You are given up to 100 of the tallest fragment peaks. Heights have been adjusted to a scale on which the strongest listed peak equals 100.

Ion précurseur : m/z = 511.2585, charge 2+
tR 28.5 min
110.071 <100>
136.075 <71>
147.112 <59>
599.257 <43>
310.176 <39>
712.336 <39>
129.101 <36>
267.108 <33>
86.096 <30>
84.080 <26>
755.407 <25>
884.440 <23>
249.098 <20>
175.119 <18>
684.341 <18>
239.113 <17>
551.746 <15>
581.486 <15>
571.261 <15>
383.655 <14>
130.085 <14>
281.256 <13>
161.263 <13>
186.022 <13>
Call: HEGFGALYK
Probability correct: 99%
Could also be: none
Mods: none; Mass error: -0.4 ppm; Bond coverage: 5 of 8; Residues whose order the peaks leave open: G3-A6
Annotation: 110.071 [imm H] | 136.075 [imm Y] | 147.112 [y1] | 599.257 [b6] | 310.176 [y2] | 712.336 [b7] | 129.101 [y1-H2O] | 267.108 [b2] | 86.096 [imm L/I] | 84.080 [imm K-NH3] | 755.407 [y7] | 884.440 [y8] | 249.098 [b2-H2O] | 684.341 [a7] | 239.113 [a2] | 571.261 [a6] | 130.085 [y1-NH3]

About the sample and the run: Sample: Arabidopsis thaliana. Experimental condition: material: seedlings; time: 1 week old; genotype: wild type; treatment: GFP-Trap pull-down; extract: GFP-Trap immunoprecipitate, on-bead digest. The proteins had been digested by trypsin. Data were collected with HCD fragmentation on Orbitrap Eclipse.